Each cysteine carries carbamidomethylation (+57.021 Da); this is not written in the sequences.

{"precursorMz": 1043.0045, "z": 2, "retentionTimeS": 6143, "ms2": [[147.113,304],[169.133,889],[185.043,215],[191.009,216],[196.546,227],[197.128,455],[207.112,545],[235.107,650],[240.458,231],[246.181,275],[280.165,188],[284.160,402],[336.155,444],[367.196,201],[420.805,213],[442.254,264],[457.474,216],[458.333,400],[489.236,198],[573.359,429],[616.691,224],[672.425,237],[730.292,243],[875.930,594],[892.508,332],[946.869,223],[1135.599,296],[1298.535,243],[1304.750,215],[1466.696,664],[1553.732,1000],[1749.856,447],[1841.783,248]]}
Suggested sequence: AYTPVSSDEDQGYVDLVVK 0.99
Mods: none
Protein: NADH-cytochrome b5 reductase (LOC115585987, A0A671VNW4)
Position in protein: 103-121
Labelled peaks:
mz,ion
147.11,y1
246.18,y2
458.33,y4
573.36,y5
672.43,y6
892.51,y8
1135.60,y10
1466.70,y13
1553.73,y14
1749.86,y16
235.11,b2
336.16,b3
207.11,a2
169.13,internal PV-CO
197.13,internal PV
284.16,internal PVS

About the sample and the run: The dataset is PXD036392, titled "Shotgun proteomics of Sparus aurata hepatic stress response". The sample under study is from Sparus aurata. Proteins were proteolysed with trypsin. Acquisition was done on Q Exactive.